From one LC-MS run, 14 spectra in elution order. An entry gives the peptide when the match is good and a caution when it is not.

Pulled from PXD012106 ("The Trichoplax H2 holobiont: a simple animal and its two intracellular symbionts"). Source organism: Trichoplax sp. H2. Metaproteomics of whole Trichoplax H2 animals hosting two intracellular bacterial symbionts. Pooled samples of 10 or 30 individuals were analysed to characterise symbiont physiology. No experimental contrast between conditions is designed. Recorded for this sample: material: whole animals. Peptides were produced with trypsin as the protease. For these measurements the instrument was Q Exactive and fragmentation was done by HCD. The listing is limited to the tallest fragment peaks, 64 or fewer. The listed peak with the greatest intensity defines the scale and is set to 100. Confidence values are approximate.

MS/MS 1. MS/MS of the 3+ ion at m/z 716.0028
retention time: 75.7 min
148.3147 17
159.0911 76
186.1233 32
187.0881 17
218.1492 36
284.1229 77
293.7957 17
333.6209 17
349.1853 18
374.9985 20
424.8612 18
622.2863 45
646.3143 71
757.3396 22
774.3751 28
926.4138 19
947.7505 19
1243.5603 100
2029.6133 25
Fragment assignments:
ion	m/z
y(2) +AK	218.15
y(6)	646.31
y(7) +Q	774.38
y(11)	1243.56
y(11)++	622.29
b(3) +YGK	349.19
y(7)-NH3	757.34
int(GK)	186.12
int(PAD)	284.12
Imm-W	159.09
Hits:
1. YGKPNQNTPADWQENGQAK - very likely, 90%

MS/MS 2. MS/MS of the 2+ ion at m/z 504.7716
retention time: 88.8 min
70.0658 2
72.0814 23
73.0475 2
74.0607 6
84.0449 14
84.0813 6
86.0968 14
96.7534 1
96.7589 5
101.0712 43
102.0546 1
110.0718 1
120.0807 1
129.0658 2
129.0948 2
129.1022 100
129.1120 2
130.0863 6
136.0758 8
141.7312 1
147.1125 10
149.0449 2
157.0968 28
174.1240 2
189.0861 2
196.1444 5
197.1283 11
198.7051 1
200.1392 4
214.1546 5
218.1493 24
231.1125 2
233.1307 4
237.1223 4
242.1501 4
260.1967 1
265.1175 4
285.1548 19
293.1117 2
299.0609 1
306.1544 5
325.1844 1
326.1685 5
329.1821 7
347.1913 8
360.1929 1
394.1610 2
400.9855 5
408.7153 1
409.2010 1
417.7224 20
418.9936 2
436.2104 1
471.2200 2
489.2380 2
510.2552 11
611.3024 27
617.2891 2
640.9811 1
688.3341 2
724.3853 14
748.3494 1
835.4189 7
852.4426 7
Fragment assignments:
ion	m/z
y(1) +K	147.11
y(2) +A	218.15
y(3) +E	347.19
y(4) +Y	510.26
y(5) +T	611.30
y(5)++	306.15
y(6) +I	724.39
y(7) +Q	852.44
b(2) +GV	157.10
b(3) +Q	285.15
y(1)-NH3	130.09
y(2)-H2O	200.14
y(3)-H2O	329.18
y(7)-NH3	835.42
y(7)-H2O++	417.72
a(2)	129.10
int(QI-CO)	214.15
int(TY-CO)	237.12
int(QI)	242.15
int(TY)	265.12
int(YE)	293.11
int(TYE)	394.16
Imm-V	72.08
Imm-T	74.06
Imm-E-H2O	84.04
Imm-K-NH3	84.08
Imm-L/I	86.10
Imm-Q	101.07
Imm-E	102.05
Imm-Y	136.08
Hits:
1. GVQITYEAK - near certain, 99%

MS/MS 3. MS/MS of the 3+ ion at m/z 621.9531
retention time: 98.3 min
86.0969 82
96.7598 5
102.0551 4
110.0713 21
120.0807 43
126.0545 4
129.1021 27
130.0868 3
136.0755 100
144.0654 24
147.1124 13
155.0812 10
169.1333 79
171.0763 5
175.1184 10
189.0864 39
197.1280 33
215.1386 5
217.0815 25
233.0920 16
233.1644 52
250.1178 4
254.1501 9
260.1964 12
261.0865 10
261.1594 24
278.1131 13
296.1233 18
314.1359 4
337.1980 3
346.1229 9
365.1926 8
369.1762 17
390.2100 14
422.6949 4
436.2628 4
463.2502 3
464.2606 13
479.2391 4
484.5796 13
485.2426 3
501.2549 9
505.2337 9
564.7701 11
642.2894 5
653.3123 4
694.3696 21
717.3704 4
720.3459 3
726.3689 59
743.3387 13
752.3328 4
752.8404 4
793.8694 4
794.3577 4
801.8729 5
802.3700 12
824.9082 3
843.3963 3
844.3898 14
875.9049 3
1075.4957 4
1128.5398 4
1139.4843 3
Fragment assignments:
ion	m/z
y(1) +R	175.12
y(3) +SQ	390.21
y(4) +D	505.23
y(5) +H	642.29
y(6) +T	743.34
y(7) +T	844.39
y(7)++	422.69
y(8)++ +L	479.24
y(10) +GN	1128.54
y(10)++	564.77
y(14)++	793.87
b(2) +YN	278.11
b(2)-NH3	261.09
a(2)	250.12
int(SEE)	346.12
Imm-L/I	86.10
Imm-E	102.06
Imm-H	110.07
Imm-Y	136.08
Hits:
1. YNSEEIGNLTTHDSQR - near certain, 99%

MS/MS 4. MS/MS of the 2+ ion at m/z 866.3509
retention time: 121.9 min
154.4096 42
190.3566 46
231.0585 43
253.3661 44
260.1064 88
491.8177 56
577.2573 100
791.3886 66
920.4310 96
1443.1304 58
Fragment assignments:
ion	m/z
y(5)	577.26
y(7) +TI	791.39
y(8) +E	920.43
b(2) +VC(cam)	260.11
Hits:
1. VC(cam)NDC(cam)YETITDADR - very likely, 90%

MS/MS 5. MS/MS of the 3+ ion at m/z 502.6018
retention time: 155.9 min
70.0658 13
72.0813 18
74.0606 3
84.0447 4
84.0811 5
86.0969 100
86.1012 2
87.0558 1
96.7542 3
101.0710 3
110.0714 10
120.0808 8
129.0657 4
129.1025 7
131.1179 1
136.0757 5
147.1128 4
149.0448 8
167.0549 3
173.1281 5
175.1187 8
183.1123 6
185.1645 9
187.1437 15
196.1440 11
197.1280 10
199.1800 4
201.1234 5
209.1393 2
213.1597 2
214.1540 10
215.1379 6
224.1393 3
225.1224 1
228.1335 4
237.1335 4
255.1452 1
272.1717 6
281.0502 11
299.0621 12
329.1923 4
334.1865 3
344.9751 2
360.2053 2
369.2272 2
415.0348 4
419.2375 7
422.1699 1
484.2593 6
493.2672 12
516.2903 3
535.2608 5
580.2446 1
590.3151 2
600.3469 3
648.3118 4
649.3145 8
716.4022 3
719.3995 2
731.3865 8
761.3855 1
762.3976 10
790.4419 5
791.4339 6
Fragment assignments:
ion	m/z
y(1) +R	175.12
y(3) +PG	329.19
y(6) +VAT	600.35
y(7) +M	731.39
y(9)++ +HV	484.26
b(2) +LN	228.13
int(PVH)	334.19
Imm-P	70.07
Imm-V	72.08
Imm-T	74.06
Imm-L/I	86.10
Imm-N	87.06
Imm-H	110.07
Hits:
1. LNDPVHVMVATPGR - very likely, 90%

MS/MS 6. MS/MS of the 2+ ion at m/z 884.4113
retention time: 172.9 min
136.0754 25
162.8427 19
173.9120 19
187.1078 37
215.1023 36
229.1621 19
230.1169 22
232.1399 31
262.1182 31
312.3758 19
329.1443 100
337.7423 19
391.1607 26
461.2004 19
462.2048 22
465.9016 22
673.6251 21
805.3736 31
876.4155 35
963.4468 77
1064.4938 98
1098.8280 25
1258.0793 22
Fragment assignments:
ion	m/z
y(2) +GR	232.14
y(9)	876.42
y(11) +TS	1064.49
b(2) +DV	215.10
b(3) +N	329.14
b(7)	805.37
b(9) +SA	963.45
a(2)	187.11
int(NF)	262.12
int(NFE)	391.16
Hits:
1. DVNFEVTSADGSQSVGR - very likely, 90%

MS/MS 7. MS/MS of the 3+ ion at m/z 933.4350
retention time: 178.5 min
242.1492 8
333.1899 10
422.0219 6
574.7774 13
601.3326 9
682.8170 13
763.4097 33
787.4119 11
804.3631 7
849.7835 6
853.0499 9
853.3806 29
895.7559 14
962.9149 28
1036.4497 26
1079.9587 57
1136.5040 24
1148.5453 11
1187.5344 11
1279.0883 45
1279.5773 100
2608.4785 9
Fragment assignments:
ion	m/z
y(9)	1148.55
y(9)++	574.78
y(11)++ +TD	682.82
y(17)++	962.91
y(18)++ +F	1036.45
y(19)++ +S	1079.96
y(20)++ +I	1136.50
y(23)++ +PST	1279.09
y(23)+++	853.05
b(2) +(ac)-AK	242.15
Hits:
1. (ac)-AKPSTISFSGTEADTDAESLRQC(cam)ER - very likely, 90%

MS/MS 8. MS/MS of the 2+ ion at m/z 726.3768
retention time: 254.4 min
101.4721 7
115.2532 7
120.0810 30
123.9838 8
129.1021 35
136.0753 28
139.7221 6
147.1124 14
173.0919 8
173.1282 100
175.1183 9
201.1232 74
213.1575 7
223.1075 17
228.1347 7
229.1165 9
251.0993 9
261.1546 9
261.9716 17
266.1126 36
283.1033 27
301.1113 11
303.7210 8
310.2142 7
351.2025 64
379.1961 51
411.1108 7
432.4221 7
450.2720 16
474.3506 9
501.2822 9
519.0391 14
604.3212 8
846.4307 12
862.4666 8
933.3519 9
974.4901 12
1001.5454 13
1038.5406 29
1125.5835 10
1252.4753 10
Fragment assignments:
ion	m/z
y(1) +K	147.11
y(2) +N	261.15
y(8)	846.43
y(9) +Q	974.49
b(3) +(pyro)-QGP	266.11
b(4) +L	379.20
y(1)-H2O	129.10
a(4)	351.20
Hits:
1. (pyro)-QGPLVQAAENSINK - very likely, 90%

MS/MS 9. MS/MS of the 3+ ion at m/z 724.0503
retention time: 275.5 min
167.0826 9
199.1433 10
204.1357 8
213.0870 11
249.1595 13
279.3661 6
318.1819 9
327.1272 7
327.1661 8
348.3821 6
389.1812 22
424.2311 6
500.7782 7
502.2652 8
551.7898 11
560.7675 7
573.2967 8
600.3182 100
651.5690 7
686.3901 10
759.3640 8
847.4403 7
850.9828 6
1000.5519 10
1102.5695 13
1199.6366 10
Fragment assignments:
ion	m/z
y(8)	847.44
y(8)++	424.23
y(11) +PSA	1102.57
y(11)++	551.79
y(12) +P	1199.64
y(12)++	600.32
b(7)	759.36
int(PYQ)	389.18
int(PYQL)	502.27
int(PYQLAI)	686.39
Hits:
1. DAPYQLAIVPPSAPNTTISSK - toss-up, 60%
2. none of these - toss-up, 40%

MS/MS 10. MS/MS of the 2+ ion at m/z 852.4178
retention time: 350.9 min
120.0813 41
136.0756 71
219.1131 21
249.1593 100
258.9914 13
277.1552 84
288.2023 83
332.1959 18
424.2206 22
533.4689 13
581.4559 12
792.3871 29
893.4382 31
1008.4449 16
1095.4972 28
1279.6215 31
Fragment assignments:
ion	m/z
y(2) +LR	288.20
y(6)	792.39
y(7) +T	893.44
y(9) +SD	1095.50
y(11) +AL	1279.62
b(2) +YL	277.16
b(3) +F	424.22
a(2)	249.16
int(FA)	219.11
int(LFA)	332.20
Imm-F	120.08
Imm-Y	136.08
Hits:
1. YLFALSDTPYEDLR at M+1 - very likely, 90%

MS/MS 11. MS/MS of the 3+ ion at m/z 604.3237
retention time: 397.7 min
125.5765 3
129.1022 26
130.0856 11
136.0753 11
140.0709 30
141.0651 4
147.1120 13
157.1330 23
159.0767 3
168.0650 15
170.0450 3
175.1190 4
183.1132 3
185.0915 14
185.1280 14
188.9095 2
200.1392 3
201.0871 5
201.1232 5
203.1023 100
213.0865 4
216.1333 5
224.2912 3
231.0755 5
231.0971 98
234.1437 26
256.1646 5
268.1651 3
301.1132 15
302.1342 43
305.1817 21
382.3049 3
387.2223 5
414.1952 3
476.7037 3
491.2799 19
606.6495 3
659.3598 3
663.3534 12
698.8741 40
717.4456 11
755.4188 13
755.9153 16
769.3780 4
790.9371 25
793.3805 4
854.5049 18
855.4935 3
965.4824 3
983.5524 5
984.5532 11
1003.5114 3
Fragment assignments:
ion	m/z
y(1) +K	147.11
y(2) +S	234.14
y(3) +A	305.18
y(5) +SV	491.28
y(7) +LL	717.45
y(8) +H	854.50
y(9) +E	983.55
y(12)++ +NDI	663.35
y(13)++ +A	698.87
y(14)++ +I	755.42
y(15)++ +A	790.94
b(2) +TE	231.10
b(3) +A	302.13
y(1)-H2O	129.10
y(1)-NH3	130.09
y(2)-H2O	216.13
y(4)-NH3	387.22
b(2)-H2O	213.09
a(2)	203.10
int(AS-H2O)	141.07
int(AI-CO)	157.13
int(AS)	159.08
int(LS-H2O)	183.11
int(AI)	185.13
int(EA)	201.09
int(LS)	201.12
int(AIA)	256.16
int(AND)	301.11
int(IAND)	414.20
y(14)++ isotope	755.92
Hits:
1. TEAIANDIEHLLSVASK - near certain, 99%

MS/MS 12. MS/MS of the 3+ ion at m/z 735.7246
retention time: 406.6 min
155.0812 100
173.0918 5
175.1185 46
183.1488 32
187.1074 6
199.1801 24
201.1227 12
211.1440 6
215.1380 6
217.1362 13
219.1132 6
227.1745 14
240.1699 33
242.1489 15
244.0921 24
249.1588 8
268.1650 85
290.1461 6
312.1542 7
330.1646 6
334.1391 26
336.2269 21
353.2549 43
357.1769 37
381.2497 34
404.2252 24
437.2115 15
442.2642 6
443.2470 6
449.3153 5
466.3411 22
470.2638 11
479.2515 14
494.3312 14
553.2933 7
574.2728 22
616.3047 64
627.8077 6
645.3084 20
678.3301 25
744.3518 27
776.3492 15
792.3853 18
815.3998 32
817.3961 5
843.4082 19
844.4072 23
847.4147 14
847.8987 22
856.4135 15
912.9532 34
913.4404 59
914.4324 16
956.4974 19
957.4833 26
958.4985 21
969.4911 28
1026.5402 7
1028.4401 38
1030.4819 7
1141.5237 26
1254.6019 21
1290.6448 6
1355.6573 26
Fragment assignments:
ion	m/z
y(1) +R	175.12
y(2) +D	290.15
y(3) +F	437.21
y(3)++	219.11
y(4) +H	574.27
y(5) +A	645.31
y(6) +M	776.35
y(8) +DH	1028.44
y(9) +I	1141.52
y(10) +L	1254.60
y(10)++	627.81
y(11) +T	1355.66
y(11)++	678.33
y(13)++ +DI	792.39
y(14)++ +Q	856.41
y(15)++ +L	912.95
y(16)++ +L	969.49
b(2) +GP	155.08
b(3) +I	268.17
b(4) +L	381.25
b(5) +L	494.33
b(17)++	958.50
y(14)-H2O++	847.41
y(14)-NH3++	847.90
a(3)	240.17
a(4)	353.25
a(5)	466.34
int(PI-CO)	183.15
int(IL-CO)	199.18
int(PI)	211.14
int(IT)	215.14
int(IL)	227.17
int(LQ)	242.15
int(QD)	244.09
int(DIT-H2O)	312.15
int(DIT)	330.16
int(LQD)	357.18
int(DITL)	443.25
int(LLQD)	470.26
Hits:
1. GPILLQDITLIDHMAHFDR - near certain, 99%

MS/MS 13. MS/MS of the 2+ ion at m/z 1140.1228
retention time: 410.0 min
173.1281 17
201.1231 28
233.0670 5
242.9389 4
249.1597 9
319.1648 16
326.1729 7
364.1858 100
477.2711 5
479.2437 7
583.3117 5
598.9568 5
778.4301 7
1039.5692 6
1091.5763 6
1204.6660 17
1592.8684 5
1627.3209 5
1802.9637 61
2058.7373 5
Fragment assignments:
ion	m/z
y(5)	479.24
y(8) +LSV	778.43
y(11) +DVV	1091.58
y(12) +L	1204.67
y(18)	1802.96
b(2) +SI	201.12
b(3) +Y	364.19
b(4) +I	477.27
a(2)	173.13
int(PID)	326.17
Hits:
1. SIYIPIDTTALDVVLSVSSASK - very likely, 90%

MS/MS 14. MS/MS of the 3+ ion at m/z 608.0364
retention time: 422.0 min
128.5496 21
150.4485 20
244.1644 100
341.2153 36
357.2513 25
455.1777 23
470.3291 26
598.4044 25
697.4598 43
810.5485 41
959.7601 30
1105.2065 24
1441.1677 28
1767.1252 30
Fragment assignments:
ion	m/z
y(2) +PK	244.16
y(3) +L	357.25
y(4) +L	470.33
y(6) +VQ	697.46
y(7) +L	810.55
int(LVQ)	341.22
Hits:
1. IAELELETLLVQLLPK - very likely, 90%